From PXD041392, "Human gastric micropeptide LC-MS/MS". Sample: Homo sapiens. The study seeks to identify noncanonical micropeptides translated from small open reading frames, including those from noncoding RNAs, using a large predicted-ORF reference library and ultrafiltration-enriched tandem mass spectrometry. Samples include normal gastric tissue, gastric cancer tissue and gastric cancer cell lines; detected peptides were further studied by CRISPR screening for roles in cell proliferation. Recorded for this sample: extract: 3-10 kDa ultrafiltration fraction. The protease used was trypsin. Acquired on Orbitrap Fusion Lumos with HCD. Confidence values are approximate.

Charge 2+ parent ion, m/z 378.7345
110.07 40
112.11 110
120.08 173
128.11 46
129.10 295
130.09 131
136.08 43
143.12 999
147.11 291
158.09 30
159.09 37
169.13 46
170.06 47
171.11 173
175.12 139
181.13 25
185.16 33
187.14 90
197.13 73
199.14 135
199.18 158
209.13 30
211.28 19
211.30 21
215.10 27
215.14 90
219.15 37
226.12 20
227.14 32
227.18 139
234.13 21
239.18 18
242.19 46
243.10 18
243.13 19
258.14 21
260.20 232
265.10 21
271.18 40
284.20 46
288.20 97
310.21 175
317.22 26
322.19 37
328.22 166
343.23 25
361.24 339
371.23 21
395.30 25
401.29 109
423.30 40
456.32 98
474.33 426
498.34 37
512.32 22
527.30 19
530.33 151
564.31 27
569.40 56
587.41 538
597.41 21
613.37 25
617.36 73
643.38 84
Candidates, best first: unidentified